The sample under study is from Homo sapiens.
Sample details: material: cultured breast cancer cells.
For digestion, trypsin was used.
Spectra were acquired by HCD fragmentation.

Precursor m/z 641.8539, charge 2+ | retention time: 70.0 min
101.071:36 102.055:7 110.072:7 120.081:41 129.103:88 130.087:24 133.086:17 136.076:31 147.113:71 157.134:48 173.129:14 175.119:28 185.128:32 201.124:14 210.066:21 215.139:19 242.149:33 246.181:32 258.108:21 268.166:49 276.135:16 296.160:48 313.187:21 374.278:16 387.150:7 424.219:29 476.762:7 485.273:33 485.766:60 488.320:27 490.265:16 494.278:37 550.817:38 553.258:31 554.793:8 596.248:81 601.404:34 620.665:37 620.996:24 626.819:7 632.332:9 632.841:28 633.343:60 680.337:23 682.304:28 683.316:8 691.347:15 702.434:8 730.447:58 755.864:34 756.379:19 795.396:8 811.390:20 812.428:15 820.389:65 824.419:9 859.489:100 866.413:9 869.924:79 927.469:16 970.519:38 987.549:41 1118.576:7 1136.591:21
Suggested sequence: (pyro)-QAIQEELNKVK (0.99)
Calculated monoisotopic mass: 1281.6929 Da
Mass error: +0.3 ppm
Source protein: Serine/threonine-protein kinase MRCK alpha (CDC42BPA, Q5VT25)
Measured neutral mass: 1281.693 Da
Stretches of unproven order: Q1-A2
Explained peaks:
101.071 36 immonium Q
102.055 7 immonium E
110.072 7 n/a
120.081 41 n/a
129.103 88 y1-H2O
130.087 24 y1-NH3
133.086 17 n/a
136.076 31 n/a
147.113 71 y1
157.134 48 internal AI-CO
173.129 14 n/a
175.119 28 n/a
185.128 32 internal AI
201.124 14 n/a
210.066 21 n/a
215.139 19 n/a
242.149 33 internal IQ
246.181 32 y2
258.108 21 internal QE
268.166 49 a3
276.135 16 n/a
296.160 48 b3
313.187 21 internal AIQ
374.278 16 y3
387.150 7 internal QEE
424.219 29 b4
476.762 7 n/a
485.273 33 y8-H2O^2+
485.766 60 y8-NH3^2+
488.320 27 y4
490.265 16 n/a
494.278 37 y8^2+
550.817 38 y9^2+
553.258 31 b5
554.793 8 n/a
596.248 81 n/a
601.404 34 y5
620.665 37 n/a
620.996 24 n/a
626.819 7 n/a
632.332 9 n/a
632.841 28 n/a
633.343 60 precursor-NH3^2+
680.337 23 n/a
682.304 28 b6
683.316 8 n/a
691.347 15 n/a
702.434 8 n/a
730.447 58 y6
755.864 34 n/a
756.379 19 n/a
795.396 8 b7
811.390 20 n/a
812.428 15 n/a
820.389 65 n/a
824.419 9 n/a
859.489 100 y7
866.413 9 n/a
869.924 79 n/a
927.469 16 n/a
970.519 38 y8-NH3
987.549 41 y8
1118.576 7 b10-H2O
1136.591 21 b10